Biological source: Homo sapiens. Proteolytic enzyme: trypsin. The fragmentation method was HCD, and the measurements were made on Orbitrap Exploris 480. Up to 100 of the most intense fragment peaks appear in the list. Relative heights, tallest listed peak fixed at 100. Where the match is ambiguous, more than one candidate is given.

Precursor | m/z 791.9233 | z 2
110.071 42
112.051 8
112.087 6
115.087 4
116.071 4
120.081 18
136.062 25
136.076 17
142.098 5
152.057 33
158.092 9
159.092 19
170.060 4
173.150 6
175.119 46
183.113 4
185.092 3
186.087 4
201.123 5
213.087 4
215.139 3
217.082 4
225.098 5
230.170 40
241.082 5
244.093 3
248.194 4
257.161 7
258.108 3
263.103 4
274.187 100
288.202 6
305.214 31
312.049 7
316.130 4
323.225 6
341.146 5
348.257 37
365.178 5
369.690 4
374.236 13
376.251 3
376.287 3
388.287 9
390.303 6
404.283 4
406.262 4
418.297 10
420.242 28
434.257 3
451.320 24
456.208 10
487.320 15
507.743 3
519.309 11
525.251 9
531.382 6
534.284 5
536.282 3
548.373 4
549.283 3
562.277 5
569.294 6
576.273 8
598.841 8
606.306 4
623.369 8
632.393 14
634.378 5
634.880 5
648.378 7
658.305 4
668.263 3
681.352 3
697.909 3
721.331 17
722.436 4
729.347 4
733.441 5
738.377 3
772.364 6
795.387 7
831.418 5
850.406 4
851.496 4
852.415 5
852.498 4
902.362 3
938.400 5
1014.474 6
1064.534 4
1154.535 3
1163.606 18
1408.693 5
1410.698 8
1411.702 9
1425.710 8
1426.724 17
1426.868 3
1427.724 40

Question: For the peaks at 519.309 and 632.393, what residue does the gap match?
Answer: The gap equals 113.084 and corresponds to leucine or isoleucine (L/I), which has a residue mass of 113.084.

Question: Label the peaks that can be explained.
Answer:
ion	m/z
imm. R-NH3	112.09
imm. F	120.08
y1-NH3	158.09
y1	175.12
y2-NH3	257.16
y2	274.19
tag ion	305.21
b1	420.24
b2	519.31
y4	536.28
b3	632.39
b4	733.44
y7	850.41
y9	1064.53
y10	1163.61

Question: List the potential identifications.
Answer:
1) (tmtpro)-DVLTGQEFDVR: 0.99

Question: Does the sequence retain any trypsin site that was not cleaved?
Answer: None.

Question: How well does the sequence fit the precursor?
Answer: Compared with the calculated m/z (791.9234), the error amounts to -0.2 ppm.